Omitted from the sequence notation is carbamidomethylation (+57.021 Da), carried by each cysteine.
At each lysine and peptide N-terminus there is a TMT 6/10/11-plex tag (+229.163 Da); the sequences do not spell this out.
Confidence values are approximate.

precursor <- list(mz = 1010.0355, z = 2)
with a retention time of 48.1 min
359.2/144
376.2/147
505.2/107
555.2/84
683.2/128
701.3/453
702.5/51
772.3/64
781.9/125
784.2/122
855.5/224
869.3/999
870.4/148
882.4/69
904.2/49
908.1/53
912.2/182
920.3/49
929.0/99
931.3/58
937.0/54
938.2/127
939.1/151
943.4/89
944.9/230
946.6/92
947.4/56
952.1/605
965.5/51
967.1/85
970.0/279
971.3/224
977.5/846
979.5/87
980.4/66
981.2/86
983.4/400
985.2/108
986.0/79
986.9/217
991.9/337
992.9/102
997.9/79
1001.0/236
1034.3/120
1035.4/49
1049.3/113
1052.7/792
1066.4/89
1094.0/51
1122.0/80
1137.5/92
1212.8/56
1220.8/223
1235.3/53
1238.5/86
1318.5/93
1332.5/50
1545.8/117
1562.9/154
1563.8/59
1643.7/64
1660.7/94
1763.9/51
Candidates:
1) EPVQTAQS(ph)PAPVEK [0.99]
Precursor error: +3.6 ppm
Bond coverage: 11 of 13
Protein: SR-related and CTD-associated factor 8 (Scaf8, Q6DID3)
Residues: 610-623
Species: Mus musculus
Stretches of unproven order: P2-V3, P11-V12
Peaks accounted for:
359.2,b1
376.2,y1
505.2,y2
555.2,b3
683.2,b4
701.3,y4
702.5,y4+i
772.3,y5
781.9,y13-98(2+)
784.2,b5
855.5,b6
869.3,y6
870.4,y6+i
965.5,b7-18
983.4,b7
1001.0,prec-18(2+)
1052.7,b8-98
1066.4,y8-98
1137.5,y9-98
1238.5,y10-98
1318.5,b10
1545.8,b13-98
1562.9,y13-98
1660.7,y13

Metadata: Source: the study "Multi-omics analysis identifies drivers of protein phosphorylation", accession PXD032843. The sample was taken from Mus musculus. The study asks which genetic factors drive protein phosphorylation across genetically diverse mice. Heart, kidney and liver from one male and one female mouse of each of 58 Collaborative Cross strains were profiled for proteins, phosphopeptides and transcripts. Phosphorylation QTL were mapped and mediation analysis identified kinases and other regulators. Each run is a TMT multiplex of many mice. Sample details: strain: Collaborative Cross strains (mixed in multiplex); material: liver; treatment: fasted 6 hours; extract: Fe-NTA phosphopeptide enrichment; multiplexed samples: male and female mice of 58 Collaborative Cross strains plus pooled reference. The digesting enzyme was trypsin. Fragmentation by CID. MS2 resolution: low (0.5 m/z tolerance).